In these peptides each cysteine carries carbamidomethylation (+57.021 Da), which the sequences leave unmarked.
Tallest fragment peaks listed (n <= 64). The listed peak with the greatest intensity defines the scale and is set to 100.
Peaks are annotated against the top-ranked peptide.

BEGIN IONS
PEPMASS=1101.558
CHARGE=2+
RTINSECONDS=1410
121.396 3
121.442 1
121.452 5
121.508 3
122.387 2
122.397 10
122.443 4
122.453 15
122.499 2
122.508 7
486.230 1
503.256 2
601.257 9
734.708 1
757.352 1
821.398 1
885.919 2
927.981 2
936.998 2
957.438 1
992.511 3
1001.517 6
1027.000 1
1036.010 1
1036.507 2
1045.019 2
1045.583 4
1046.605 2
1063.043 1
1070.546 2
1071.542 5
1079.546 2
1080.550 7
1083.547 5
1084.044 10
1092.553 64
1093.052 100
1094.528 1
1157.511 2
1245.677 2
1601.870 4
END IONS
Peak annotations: 1245.677 [y(11)], 1601.870 [y(14)], 936.998 [y(16)++], 1001.517 [y(17)++], 486.230 [b(4)], 601.257 [b(5)], 757.352 [b(6)], 957.438 [b(8)], 1157.511 [b(10)], 821.398 [b(14)++], 885.919 [b(15)++], 1036.010 [b(18)++], 927.981 [y(16)-H2O++], 992.511 [y(17)-H2O++], 1027.000 [b(18)-H2O++], 1092.553 [precursor-H2O++], 1093.052 [precursor-NH3++], 1036.507 [b(18)++ isotope]
Peptide call: AEERDRAEAEAREKETKAL
Estimated probability: 0.99
Not ruled out: n/a
Mods: none; Monoisotopic mass: 2201.1036 Da; Backbone bonds with an ion: 10 of 18; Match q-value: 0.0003; Stretches of unproven order: A1-E2, A7-E8, A9-E10, A11-K14, T16-A18

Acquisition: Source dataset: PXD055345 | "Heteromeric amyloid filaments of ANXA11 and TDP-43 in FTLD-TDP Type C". Organism(s): Homo sapiens. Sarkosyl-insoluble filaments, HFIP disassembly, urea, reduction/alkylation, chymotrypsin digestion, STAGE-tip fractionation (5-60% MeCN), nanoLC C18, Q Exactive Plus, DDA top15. Sample conditions: material: prefrontal cortex, sarkosyl-insoluble filament extract; clinical group: FTLD-TDP type C; extract: sarkosyl-insoluble, chymotrypsin digest; fraction: 1. The digest was prepared with chymotrypsin. Peptides were fragmented with HCD and the spectra were recorded on Q Exactive Plus.